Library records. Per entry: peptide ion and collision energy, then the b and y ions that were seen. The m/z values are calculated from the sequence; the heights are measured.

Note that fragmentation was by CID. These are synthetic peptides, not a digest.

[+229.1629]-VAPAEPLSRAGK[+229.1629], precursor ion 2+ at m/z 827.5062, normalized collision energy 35
329.239	40	b1
376.276	8	y1
400.276	49	b2
433.297	4	y2
479.306	20	y7++
497.328	2	b3
504.334	6	y3
543.827	1	y8++
568.366	11	b4
575.843	9	b9++
611.361	2	b10++
627.872	27	y10++
639.872	2	b11++
660.435	3	y4
663.391	37	y11++
697.408	56	b5
747.467	5	y5
794.461	4	b6
907.545	3	b7
957.604	76	y7
1086.647	7	y8
1150.678	6	b9
1157.684	6	y9
1221.715	1	b10
1254.737	100	y10
1278.737	4	b11
1325.774	50	y11

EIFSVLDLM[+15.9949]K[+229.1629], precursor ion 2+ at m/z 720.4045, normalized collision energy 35
243.134	4	b2
376.276	100	y1
390.202	5	b3
477.234	14	b4
482.291	11	y6++
523.311	61	y2
525.807	9	y7++
576.303	21	b5
599.341	31	y8++
636.395	20	y3
655.883	3	y9++
689.387	29	b6
751.422	42	y4
804.414	12	b7
864.506	81	y5
917.498	18	b8
963.575	9	y6
1050.607	11	y7
1064.533	38	b9
1197.675	4	y8
1310.759	2	y9

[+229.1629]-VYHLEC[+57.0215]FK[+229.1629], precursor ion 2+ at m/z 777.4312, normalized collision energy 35
329.239	47	b1
376.276	74	y1
436.247	1	b5++
463.254	3	y5++
492.302	52	b2
516.263	2	b6++
523.344	22	y2
531.784	17	y6++
589.797	7	b7++
613.315	17	y7++
629.361	69	b3
683.375	69	y3
742.445	52	b4
812.417	88	y4
871.488	62	b5
925.501	86	y5
1031.518	10	b6
1062.560	91	y6
1178.587	17	b7
1225.624	100	y7

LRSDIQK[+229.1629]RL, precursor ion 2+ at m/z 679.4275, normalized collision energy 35
270.192	5	b2
288.203	1	y2
357.224	2	b3
443.805	5	y5++
472.251	39	b4
501.319	2	y6++
535.830	5	b7++
544.835	7	y7++
585.336	7	b5
613.880	100	b8++
622.885	84	y8++
645.461	3	y3
713.394	2	b6
773.519	4	y4
886.604	35	y5
1001.630	1	y6
1070.652	3	b7
1088.662	7	y7

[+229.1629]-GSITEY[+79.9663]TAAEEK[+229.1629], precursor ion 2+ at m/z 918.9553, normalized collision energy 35
287.192	9	b1
374.224	39	b2
376.276	64	y1
487.308	69	b3
505.318	67	y2
560.760	6	y7++
588.355	33	b4
634.361	49	y3
675.805	2	y9++
705.398	52	y4
717.398	61	b5
732.347	1	y10++
775.863	2	y11++
776.435	41	y5
877.483	48	y6
960.428	23	b6
1061.475	13	b7
1120.512	57	y7
1132.512	33	b8
1203.550	37	b9
1249.555	10	y8
1332.592	74	b10
1350.603	100	y9
1461.635	45	b11
1463.687	18	y10
1550.719	10	y11

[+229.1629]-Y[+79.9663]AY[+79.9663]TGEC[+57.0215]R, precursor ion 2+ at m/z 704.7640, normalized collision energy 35
335.150	76	y2
433.149	7	y6++
464.192	15	y3
468.668	4	y7++
473.200	29	b1
521.214	26	y4
544.237	13	b2
622.261	26	y5
787.267	22	b3
865.291	9	y6
888.314	17	b4
936.328	28	y7
945.336	17	b5
1074.378	100	b6
1234.409	29	b7

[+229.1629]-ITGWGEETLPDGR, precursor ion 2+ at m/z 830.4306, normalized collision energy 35
232.140	8	y2
343.254	18	b1
347.167	1	y3
444.302	28	b2
501.323	11	b3
557.304	8	y5
658.352	26	y6
659.307	16	y12++
687.403	19	b4
744.424	9	b5
787.394	22	y7
873.467	25	b6
916.437	4	y8
973.458	23	y9
1002.509	29	b7
1103.557	22	b8
1159.538	11	y10
1216.559	3	y11
1216.641	67	b9
1317.607	51	y12
1428.721	100	b11
1485.742	4	b12